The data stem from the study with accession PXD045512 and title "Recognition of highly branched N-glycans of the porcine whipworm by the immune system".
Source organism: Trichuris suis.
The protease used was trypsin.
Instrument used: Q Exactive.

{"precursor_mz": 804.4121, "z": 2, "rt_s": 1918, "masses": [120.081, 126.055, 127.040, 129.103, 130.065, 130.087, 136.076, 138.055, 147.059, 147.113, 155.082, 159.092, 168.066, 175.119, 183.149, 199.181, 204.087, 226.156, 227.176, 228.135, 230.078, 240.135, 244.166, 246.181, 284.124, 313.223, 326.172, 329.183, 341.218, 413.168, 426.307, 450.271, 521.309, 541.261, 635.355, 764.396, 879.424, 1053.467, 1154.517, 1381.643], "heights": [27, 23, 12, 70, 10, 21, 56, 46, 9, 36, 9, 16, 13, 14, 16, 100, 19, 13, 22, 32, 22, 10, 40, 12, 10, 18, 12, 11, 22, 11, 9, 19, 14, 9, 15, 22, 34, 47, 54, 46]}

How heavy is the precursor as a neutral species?
It is 1606.810 Da, since (m/z − 1.00728) × 2 gives that value.

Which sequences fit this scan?
LIGGLTC[Propionamide]DENAGFVK
Est. probability: 90%

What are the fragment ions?
120.081 immonium F, 129.103 y1-H2O, 130.087 y1-NH3, 147.113 y1, 199.181 a2, 227.176 b2, 228.135 IGG internal, 246.181 y2, 313.223 a4, 329.183 GGLT internal, 341.218 b4, 450.271 y4, 521.309 y5, 635.355 y6, 764.396 y7, 879.424 y8, 1053.467 y9, 1154.517 y10, 1381.643 y13

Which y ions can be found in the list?
y1, y2, y4, y5, y6, y7, y8, y9, y10 and y13.

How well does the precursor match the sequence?
Calculation gives m/z 804.4085, hence an error of +4.4 ppm.

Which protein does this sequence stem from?
Uncharacterized protein (M513_06715, A0A085NKC8), residues 114 to 128.